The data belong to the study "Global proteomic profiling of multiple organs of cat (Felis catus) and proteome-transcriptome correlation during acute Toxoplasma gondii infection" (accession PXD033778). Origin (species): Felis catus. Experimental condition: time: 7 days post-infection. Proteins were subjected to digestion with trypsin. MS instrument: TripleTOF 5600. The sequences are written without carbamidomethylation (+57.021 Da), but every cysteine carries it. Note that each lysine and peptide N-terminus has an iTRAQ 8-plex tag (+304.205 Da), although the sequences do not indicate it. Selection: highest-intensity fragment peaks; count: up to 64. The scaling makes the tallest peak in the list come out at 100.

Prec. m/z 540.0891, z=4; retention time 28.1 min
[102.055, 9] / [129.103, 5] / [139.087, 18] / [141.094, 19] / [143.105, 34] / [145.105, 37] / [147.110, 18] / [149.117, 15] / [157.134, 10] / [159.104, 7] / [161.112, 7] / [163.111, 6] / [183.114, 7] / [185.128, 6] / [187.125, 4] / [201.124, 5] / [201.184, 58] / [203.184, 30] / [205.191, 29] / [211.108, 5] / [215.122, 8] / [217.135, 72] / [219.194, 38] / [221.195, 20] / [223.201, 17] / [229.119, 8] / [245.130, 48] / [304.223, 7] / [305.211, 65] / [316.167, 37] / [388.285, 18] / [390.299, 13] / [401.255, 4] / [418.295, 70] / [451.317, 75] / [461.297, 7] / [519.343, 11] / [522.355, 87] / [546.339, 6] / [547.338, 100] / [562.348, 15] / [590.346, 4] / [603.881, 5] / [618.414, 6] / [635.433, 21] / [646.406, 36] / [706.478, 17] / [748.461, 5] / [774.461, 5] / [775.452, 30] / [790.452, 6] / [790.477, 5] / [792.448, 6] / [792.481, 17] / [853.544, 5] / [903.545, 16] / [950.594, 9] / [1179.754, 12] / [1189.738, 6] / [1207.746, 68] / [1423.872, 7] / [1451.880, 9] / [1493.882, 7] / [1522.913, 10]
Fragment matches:
b2	547.338
y2	522.355
y1	451.317
PF-CO internal	217.135
b1	418.295
b5	1207.746
intact tag	305.211
PF internal	245.130
PFA internal	316.167
b3	646.406
b4	775.452
y3	635.433
y4	706.478
EK internal	562.348
a1	390.299
a5	1179.754
a2	519.343
b8	1522.913
AI-CO internal	157.134
imm. E	102.055
b7	1451.880
y6	950.594
EV internal	229.119
a7	1423.872
b5-H2O	1189.738
a3	618.414
AI internal	185.128
EV-CO internal	201.124
KPFA internal	748.461
y5	853.544
EV-H2O internal	211.108
Leading candidate: IEVEKPFAIAK
Match confidence: confident
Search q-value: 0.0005
From protein: Peptidyl-prolyl cis-trans isomerase (PPIB, G3XEW6)
Location: 205-215
Measured neutral mass: 2156.327 Da
Residues whose order the peaks leave open: none